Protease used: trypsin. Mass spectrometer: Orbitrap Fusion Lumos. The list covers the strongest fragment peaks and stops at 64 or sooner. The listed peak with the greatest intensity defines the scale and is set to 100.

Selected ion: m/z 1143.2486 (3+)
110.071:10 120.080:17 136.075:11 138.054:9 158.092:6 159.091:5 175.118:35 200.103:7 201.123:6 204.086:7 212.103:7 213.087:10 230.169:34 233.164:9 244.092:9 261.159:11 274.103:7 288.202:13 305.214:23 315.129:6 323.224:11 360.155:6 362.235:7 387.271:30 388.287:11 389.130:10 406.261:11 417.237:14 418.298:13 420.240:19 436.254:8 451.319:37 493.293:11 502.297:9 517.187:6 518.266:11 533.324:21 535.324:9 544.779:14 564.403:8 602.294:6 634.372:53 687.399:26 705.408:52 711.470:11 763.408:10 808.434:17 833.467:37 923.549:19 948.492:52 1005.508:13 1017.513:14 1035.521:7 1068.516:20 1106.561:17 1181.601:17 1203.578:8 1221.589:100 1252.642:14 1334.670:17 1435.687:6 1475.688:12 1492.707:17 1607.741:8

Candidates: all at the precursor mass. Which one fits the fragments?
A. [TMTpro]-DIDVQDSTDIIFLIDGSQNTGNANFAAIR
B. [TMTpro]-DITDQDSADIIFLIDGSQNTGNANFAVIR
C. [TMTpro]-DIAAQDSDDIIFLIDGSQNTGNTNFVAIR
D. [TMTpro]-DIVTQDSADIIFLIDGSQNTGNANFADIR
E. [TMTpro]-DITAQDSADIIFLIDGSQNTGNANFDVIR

E. Compare the matched b and y ions: 4 for A, 6 for B, 6 for C, 4 for D and 19 for E.

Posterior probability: 0.98
Marked peaks:
120.08: Imm-F
158.09: y1-NH3
175.12: y1
200.10: int. AQ
233.16: int. IF-CO
244.09: int. QD
261.16: int. IF
274.10: int. DSA
288.20: y2
305.21: tag ion
315.13: int. AQD
387.27: y3
389.13: int. DSAD
420.24: b1
502.30: y4
533.32: b2
544.78: y10-H2O++
602.29: y11-NH3++
634.37: b3
687.40: b4-H2O
705.41: b4
763.41: y6
833.47: b5
948.49: b6
1005.51: y9
1017.51: b7-H2O
1035.52: b7
1106.56: b8
1203.58: b9-H2O
1221.59: b9
1334.67: b10
1435.69: y13
1475.69: y14-NH3
1492.71: y14
1607.74: y15